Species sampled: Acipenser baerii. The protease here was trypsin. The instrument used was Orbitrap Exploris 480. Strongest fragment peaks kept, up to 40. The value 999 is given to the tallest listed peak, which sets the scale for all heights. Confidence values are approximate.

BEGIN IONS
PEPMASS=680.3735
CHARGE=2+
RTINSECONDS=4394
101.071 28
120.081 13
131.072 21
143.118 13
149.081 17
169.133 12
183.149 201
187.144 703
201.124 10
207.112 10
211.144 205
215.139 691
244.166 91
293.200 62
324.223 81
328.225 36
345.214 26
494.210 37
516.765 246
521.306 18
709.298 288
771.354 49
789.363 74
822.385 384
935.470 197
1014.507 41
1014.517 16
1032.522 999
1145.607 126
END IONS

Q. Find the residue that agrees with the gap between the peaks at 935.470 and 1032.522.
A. Peak-to-peak difference 97.052; matches proline (P), residue mass 97.053.

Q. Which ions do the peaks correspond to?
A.
244.166,y2
345.214,y3
494.210,y4
709.298,y6
822.385,y7
935.470,y8
1032.522,y9
516.765,y9++
1145.607,y10
215.139,b2
328.225,b3
1014.507,y9-H2O
187.144,a2
183.149,int. IP-CO
201.124,int. IS
211.144,int. IP
101.071,Imm-Q

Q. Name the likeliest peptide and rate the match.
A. TIIPLISQC(+45.99)TPK 99%

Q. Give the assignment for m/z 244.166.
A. Ion y2 is the peak at m/z 244.166: the last 2 residues (PK), charge 1+.

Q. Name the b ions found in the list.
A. b2 and b3.

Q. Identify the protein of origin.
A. Malate dehydrogenase, mitochondrial (EOD39_17712, A0A444V2R8, Acipenser ruthenus), residues 184 to 195 (other genes whose proteins hold it: 1).

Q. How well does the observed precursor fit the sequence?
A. The error is +1.7 ppm relative to the theoretical m/z of 680.3724.